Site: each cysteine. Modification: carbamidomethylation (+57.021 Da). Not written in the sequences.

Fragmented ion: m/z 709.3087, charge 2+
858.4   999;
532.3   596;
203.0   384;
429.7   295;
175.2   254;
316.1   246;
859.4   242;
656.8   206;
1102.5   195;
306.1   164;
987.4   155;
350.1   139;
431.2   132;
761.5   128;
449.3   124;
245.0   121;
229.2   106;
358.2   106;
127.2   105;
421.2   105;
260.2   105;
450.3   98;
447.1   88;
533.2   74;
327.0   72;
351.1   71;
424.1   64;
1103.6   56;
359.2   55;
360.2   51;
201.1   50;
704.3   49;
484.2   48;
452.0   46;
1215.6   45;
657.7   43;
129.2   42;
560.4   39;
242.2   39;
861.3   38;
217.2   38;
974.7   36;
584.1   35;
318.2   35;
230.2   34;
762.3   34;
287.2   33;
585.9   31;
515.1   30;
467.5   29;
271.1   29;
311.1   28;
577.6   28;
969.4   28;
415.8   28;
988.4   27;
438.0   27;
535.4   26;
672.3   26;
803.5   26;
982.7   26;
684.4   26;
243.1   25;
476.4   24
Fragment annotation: y1 175.2, y2 306.1, y4 532.3, y6 704.3, y7 761.5, y8 858.4, y8(2+) 429.7, y9 987.4, y10 1102.5, y11 1215.6, b2 203.0, b3 316.1, b4 431.2, b5 560.4, y4-NH3 515.1, y9-H2O 969.4, y4 iso1 533.2, y7 iso1 762.3, y8 iso1 859.4, y9 iso1 988.4, y10 iso1 1103.6
Interpretation: AMIDEPGGDPEMR
Reliability: 99%
Share of listed intensity explained: 62%
Backbone bonds with an ion: 9 of 12
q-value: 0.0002
From protein: Peptide chain release factor 1 (prfA, A9W1A4)
Organism: Methylorubrum extorquens
Observed mass: 1416.603 Da
Order not shown by the fragments: A1-M2, G8-D9, P10-E11

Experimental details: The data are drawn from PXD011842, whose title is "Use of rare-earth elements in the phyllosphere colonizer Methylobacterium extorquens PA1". The biological material was derived from Methylorubrum extorquens PA1. The sample: strain: PA1; material: bacterial cells. Enzyme used for proteolysis: trypsin. Fragmentation: HCD; instrument: Orbitrap Fusion. Fragment tolerance: 0.5 m/z.